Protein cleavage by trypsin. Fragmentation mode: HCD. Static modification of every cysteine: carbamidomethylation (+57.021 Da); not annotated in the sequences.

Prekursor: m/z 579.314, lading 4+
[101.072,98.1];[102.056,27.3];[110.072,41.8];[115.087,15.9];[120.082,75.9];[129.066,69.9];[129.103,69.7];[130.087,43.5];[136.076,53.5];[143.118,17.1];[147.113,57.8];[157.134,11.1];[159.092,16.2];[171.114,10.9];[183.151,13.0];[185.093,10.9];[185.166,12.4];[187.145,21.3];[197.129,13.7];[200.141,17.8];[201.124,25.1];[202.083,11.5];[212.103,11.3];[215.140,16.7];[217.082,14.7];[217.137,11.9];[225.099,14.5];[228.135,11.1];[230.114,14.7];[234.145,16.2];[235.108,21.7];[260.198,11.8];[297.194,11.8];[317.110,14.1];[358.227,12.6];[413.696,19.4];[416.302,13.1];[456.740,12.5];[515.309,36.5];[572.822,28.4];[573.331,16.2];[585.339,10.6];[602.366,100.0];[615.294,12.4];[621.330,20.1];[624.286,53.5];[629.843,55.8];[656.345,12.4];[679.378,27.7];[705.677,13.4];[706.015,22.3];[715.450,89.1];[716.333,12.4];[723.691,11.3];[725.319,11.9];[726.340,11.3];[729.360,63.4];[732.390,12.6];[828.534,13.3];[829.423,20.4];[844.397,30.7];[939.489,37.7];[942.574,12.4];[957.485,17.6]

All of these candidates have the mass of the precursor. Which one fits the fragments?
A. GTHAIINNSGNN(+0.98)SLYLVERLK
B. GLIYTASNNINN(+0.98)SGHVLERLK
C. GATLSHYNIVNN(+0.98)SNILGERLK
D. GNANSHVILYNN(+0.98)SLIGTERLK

Answer C: GATLSHYNIVNN(+0.98)SNILGERLK. The b and y ions that match come to 3 for A, 4 for B, 16 for C and 3 for D.

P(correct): 95%
Peaks accounted for:
602.366  y5
101.072  a2
715.450  y6
129.066  b2
129.103  y1-H2O
147.113  y1
629.843  y11(2+)
136.076  imm. Y
130.087  y1-NH3
110.072  imm. H
515.309  y9(2+)
844.397  b8
572.822  y10(2+)
679.378  y12(2+)
102.056  imm. E
201.124  int(LS)
187.145  int(TL-CO)
621.330  y11-NH3(2+)
413.696  b8-H2O(2+)
200.141  y3-NH3(2+)
957.485  b9
143.118  int(LG-CO)
215.140  int(TL)
230.114  b3
225.099  int(SH)
317.110  int(NN(+0.98)S)
197.129  int(TL-H2O)
828.534  y7
416.302  y3
358.227  y6(2+)
942.574  y8
260.198  y2
202.083  int(SN)
212.103  b3-H2O
228.135  int(NI)
171.114  int(LG)
585.339  y5-NH3